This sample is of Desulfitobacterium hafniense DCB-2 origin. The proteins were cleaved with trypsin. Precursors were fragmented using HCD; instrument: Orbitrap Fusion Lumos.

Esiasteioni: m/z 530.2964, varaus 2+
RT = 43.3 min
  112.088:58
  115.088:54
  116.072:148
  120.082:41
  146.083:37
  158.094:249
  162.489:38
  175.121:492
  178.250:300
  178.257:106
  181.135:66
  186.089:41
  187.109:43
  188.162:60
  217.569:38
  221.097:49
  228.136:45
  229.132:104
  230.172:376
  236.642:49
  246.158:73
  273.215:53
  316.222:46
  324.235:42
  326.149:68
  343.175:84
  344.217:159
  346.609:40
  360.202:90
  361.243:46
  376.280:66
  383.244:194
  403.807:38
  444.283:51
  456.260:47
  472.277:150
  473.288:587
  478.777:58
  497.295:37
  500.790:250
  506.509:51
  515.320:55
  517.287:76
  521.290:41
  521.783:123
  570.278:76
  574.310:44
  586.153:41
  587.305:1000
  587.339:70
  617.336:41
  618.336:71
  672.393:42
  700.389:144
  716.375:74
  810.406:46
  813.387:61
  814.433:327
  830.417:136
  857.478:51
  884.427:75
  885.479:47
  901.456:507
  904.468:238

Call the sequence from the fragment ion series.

The precursor's neutral mass is 1058.578 Da, given m/z 530.2964 and charge 2+.

Beginning at water plus a proton (19.018), read the y ions from the C-terminus:
y1 175.121: +156.103 = R
y2 246.158: +71.037 = A
y3 360.202: +114.044 = N
y4 473.288: +113.086 = L/I
y6 716.375: +243.087 = maybe D + Q, or E + N, or G + W; order not shown
Between the last y ion and the whole peptide (MH+): 343.21 = N with the terminal +229.16

b ladder, starting at 1.007 for a proton, read from the N-terminus:
b1 344.217: +343.210 = N with the terminal +229.16
b2 472.277: +128.060 = Q
b3 587.305: +115.028 = D
b4 700.389: +113.084 = L/I
b5 814.433: +114.044 = N
b6 885.479: +71.046 = A
Interval from the last b ion to the full peptide (MH+ less H2O): 156.10 = R

For the matched peptide, [+229.1629]-NQDLNAR, the calculated mass is 1058.567 Da. The ladders do not distinguish L from I.

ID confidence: 99%
Peaks accounted for: imm(R-NH3) at 112.088 | y1-NH3 at 158.094 | y1 at 175.121 | int NA at 186.089 | int LN at 228.136 | y2-NH3 at 229.132 | cleaved tag at 230.172 | y2 at 246.158 | a1 at 316.222 | y3-NH3 at 343.175 | b1 at 344.217 | y3 at 360.202 | a2 at 444.283 | y4-NH3 at 456.260 | b2 at 472.277 | y4 at 473.288 | precursor-H2O++ at 521.290 | precursor-NH3++ at 521.783 | b3-NH3 at 570.278 | b3 at 587.305 | a4 at 672.393 | b4 at 700.389 | y6 at 716.375 | b5 at 814.433 | a6 at 857.478 | b6 at 885.479